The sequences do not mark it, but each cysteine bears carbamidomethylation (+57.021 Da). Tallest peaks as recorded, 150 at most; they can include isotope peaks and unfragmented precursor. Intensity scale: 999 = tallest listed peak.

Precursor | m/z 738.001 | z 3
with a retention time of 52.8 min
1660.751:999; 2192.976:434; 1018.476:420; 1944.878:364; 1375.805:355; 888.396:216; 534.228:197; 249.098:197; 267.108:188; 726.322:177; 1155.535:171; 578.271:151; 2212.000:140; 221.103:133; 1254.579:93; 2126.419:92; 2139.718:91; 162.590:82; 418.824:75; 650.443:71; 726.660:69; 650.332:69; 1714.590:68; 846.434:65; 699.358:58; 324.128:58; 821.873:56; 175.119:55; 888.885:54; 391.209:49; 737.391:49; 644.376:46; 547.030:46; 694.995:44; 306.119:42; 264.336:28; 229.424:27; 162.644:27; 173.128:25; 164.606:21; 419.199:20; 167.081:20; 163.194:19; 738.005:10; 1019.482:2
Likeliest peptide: EHGIDPTGSYHGDSDLQLDR
Est. probability: 0.90
Other contenders: none in contention
Modifications: none | Formula: C92H138N28O36 | Calculated monoisotopic mass: 2210.9829 Da | Explained intensity: 51% | Cleavages seen: 9 of 19 | Neutral mass: 2210.981 Da | Order not fixed by the main ion series: E1-H2, P6-Y10, G12-D13, S14-D15, L16-D19
Assigned peaks: 175.12 [y1] | 644.38 [y5] | 846.43 [y7] | 1018.48 [y9] | 1155.54 [y10] | 578.27 [y10++] | 1660.75 [y15] | 888.40 [y16++] | 267.11 [b2] | 324.13 [b3] | 821.87 [y15-H2O++] | 249.10 [b2-H2O] | 306.12 [b3-H2O] | 419.20 [b4-H2O] | 534.23 [b5-H2O] | 1019.48 [y9 M+1]

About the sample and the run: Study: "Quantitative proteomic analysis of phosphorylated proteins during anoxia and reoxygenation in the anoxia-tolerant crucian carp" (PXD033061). The sample was obtained from Carassius carassius. The sample: material: brain; extract: phosphopeptides (TiO2 enrichment). The proteins had been digested by trypsin. Measured on Q Exactive.